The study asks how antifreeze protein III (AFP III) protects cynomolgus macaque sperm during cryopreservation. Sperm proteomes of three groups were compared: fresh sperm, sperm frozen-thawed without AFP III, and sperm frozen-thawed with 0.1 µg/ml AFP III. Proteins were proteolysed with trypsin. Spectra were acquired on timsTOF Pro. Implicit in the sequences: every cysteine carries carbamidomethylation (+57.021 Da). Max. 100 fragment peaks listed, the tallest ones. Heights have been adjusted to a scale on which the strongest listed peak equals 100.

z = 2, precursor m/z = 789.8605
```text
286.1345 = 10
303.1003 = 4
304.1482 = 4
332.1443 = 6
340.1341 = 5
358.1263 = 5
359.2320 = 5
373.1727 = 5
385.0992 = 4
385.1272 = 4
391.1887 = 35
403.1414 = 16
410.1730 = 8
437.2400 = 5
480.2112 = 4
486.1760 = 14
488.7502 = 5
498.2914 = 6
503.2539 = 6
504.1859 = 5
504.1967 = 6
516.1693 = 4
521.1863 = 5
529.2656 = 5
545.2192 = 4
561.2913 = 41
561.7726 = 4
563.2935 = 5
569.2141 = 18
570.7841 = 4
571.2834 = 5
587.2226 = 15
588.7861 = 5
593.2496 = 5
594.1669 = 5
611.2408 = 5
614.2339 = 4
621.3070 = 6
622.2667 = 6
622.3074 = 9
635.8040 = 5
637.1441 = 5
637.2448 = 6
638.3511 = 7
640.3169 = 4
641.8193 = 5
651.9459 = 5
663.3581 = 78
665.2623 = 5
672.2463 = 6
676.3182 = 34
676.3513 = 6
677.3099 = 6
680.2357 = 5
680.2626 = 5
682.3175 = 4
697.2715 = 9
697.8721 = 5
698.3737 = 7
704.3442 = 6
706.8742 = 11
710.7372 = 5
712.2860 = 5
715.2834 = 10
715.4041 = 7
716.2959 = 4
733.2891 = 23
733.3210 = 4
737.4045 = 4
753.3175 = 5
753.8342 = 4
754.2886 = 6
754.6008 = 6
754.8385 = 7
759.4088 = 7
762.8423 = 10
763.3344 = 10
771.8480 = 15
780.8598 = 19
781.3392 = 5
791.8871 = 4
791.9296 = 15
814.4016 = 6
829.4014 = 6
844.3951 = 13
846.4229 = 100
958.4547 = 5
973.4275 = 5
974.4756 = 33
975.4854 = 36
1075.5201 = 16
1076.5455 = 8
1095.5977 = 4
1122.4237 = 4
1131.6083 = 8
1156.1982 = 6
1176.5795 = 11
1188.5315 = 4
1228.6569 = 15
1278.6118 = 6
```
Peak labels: y3 391.1887 | y5 561.2913 | y6 676.3182 | y8 846.4229 | y9 974.4756 | y10 1075.5201 | y11 1176.5795 | y11^2+ 588.7861 | b4 403.1414 | b5 504.1967 | b7 733.2891 | b12 1188.5315 | y3-H2O 373.1727 | y8-NH3 829.4014 | y10-H2O^2+ 529.2656 | b4-H2O 385.1272 | b5-H2O 486.1760 | b6-H2O 587.2226 | b7-H2O 715.2834 | prec-H2O^2+ 780.8598 | prec-NH3^2+ 781.3392 | GLD internal 286.1345 | TTT internal 304.1482 | y9 isotope 975.4854
Candidate: DGETTTQGLDGLSER
Confidence: 99%
Calculated monoisotopic mass: 1577.7169 Da | Mass error: -6.6 ppm | Share of listed intensity explained: 46% | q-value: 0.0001 | Observed mass: 1577.706 Da | Cleavage: one end was not made by the enzyme | Stretches of unproven order: D1-T4, G8-L9, G11-L12, S13-R15